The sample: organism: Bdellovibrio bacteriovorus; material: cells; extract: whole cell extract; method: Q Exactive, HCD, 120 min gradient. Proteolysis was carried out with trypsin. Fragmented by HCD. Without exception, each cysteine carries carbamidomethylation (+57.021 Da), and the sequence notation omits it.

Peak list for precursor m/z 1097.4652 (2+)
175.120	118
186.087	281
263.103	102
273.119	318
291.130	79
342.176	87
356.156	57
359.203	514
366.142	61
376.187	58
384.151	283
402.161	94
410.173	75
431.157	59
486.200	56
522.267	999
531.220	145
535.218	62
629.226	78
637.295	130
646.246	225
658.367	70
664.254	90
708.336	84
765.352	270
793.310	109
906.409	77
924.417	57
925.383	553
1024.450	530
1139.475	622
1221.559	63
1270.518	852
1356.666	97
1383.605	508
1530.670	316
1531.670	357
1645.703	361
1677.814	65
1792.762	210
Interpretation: ESGQFDFLMDVCGADYPSR (prob. 99%)
Modified residues: only the fixed ones
Calculated monoisotopic mass: 2192.9143 Da
From protein: NADH-quinone oxidoreductase subunit C/D (nuoC, Q6MIR5)
Protein positions: 47-65
Protein's organism: Bdellovibrio bacteriovorus
Observed mass: 2192.916 Da
Order not shown by the fragments: E1-Q4, P17-S18
Fragment ions:
y4: 522.267
y11: 1270.518
y10: 1139.475
y8: 925.383
y9: 1024.450
y3: 359.203
y12: 1383.605
y14: 1645.703
y13 M+1: 1531.670
internal SGQ: 273.119
y13: 1530.670
b4-H2O: 384.151
internal GQ: 186.087
y7: 765.352
b6-H2O: 646.246
y15: 1792.762
b5-H2O: 531.220
y5: 637.295
y1: 175.120
b7-H2O: 793.310
internal FD: 263.103
b4: 402.161
b6: 664.254
y3-NH3: 342.176
y6: 708.336
b8-H2O: 906.409
internal FDF: 410.173
internal DFL: 376.187
b8: 924.417